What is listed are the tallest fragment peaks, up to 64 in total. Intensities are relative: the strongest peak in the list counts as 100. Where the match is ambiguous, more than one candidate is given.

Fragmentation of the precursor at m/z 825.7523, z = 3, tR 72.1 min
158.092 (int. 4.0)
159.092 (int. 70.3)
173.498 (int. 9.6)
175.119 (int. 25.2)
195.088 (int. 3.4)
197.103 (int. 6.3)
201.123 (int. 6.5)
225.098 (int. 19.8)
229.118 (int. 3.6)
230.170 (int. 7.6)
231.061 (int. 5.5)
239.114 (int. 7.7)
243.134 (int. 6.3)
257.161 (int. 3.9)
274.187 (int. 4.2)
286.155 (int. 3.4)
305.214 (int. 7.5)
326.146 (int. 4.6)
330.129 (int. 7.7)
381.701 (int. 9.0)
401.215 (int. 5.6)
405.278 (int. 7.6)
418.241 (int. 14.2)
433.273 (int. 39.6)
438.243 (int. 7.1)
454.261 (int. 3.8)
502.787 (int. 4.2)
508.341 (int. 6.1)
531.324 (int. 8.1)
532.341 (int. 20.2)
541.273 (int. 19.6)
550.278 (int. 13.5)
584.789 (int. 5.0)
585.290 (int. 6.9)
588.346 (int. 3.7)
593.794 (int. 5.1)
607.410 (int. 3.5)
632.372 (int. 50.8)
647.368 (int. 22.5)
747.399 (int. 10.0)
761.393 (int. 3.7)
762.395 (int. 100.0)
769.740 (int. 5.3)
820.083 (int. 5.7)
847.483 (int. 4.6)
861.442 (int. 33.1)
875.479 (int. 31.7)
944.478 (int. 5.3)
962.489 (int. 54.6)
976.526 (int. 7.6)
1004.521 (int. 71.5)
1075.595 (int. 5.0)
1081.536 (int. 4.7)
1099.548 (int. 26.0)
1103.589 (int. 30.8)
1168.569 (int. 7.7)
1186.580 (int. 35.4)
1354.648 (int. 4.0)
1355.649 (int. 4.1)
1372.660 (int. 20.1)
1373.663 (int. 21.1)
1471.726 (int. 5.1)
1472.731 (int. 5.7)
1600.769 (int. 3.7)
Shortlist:
1. [TMTpro]-QVDDLEVWSHTNDTIGSVR [very high, 99%]
Monoisotopic mass: 2474.2362 Da; Explained intensity: 93%; Bond coverage: 17 of 18; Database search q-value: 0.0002; Order not shown by the fragments: G16-S17
Marked peaks:
158.092 (int. 4.0) = y1-17
159.092 (int. 70.3) = imm. W
173.498 (int. 9.6) = ?
175.119 (int. 25.2) = y1
195.088 (int. 3.4) = ?
197.103 (int. 6.3) = int(SH-28)
201.123 (int. 6.5) = int(DL-28)
225.098 (int. 19.8) = int(SH)
229.118 (int. 3.6) = int(DL)
230.170 (int. 7.6) = ?
231.061 (int. 5.5) = int(DD)
239.114 (int. 7.7) = int(HT)
243.134 (int. 6.3) = int(LE)
257.161 (int. 3.9) = y2-17
274.187 (int. 4.2) = y2
286.155 (int. 3.4) = int(VW)
305.214 (int. 7.5) = tag ion
326.146 (int. 4.6) = int(SHT)
330.129 (int. 7.7) = int(VDD)
381.701 (int. 9.0) = ?
401.215 (int. 5.6) = y4-17
405.278 (int. 7.6) = a1
418.241 (int. 14.2) = y4
433.273 (int. 39.6) = b1
438.243 (int. 7.1) = ?
454.261 (int. 3.8) = ?
502.787 (int. 4.2) = ?
508.341 (int. 6.1) = ?
531.324 (int. 8.1) = y5
532.341 (int. 20.2) = b2
541.273 (int. 19.6) = y10-18^2
550.278 (int. 13.5) = y10^2
584.789 (int. 5.0) = y11-18^2
585.290 (int. 6.9) = y11-18^2 isotope
588.346 (int. 3.7) = ?
593.794 (int. 5.1) = y11^2
607.410 (int. 3.5) = ?
632.372 (int. 50.8) = y6
647.368 (int. 22.5) = b3
747.399 (int. 10.0) = y7
761.393 (int. 3.7) = ?
762.395 (int. 100.0) = b4
769.740 (int. 5.3) = ?
820.083 (int. 5.7) = parent-17^3
847.483 (int. 4.6) = a5
861.442 (int. 33.1) = y8
875.479 (int. 31.7) = b5
944.478 (int. 5.3) = y9-18
962.489 (int. 54.6) = y9
976.526 (int. 7.6) = a6
1004.521 (int. 71.5) = b6
1075.595 (int. 5.0) = a7
1081.536 (int. 4.7) = y10-18
1099.548 (int. 26.0) = y10
1103.589 (int. 30.8) = b7
1168.569 (int. 7.7) = y11-18
1186.580 (int. 35.4) = y11
1354.648 (int. 4.0) = y12-18
1355.649 (int. 4.1) = y12-18 isotope
1372.660 (int. 20.1) = y12
1373.663 (int. 21.1) = y12 isotope
1471.726 (int. 5.1) = y13
1472.731 (int. 5.7) = y13 isotope
1600.769 (int. 3.7) = y14

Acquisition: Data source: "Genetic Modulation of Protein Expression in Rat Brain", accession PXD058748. Organism(s): Rattus norvegicus. Sample details: material: whole brain. Cleaved with trypsin. Run on Orbitrap Fusion, fragmented with HCD.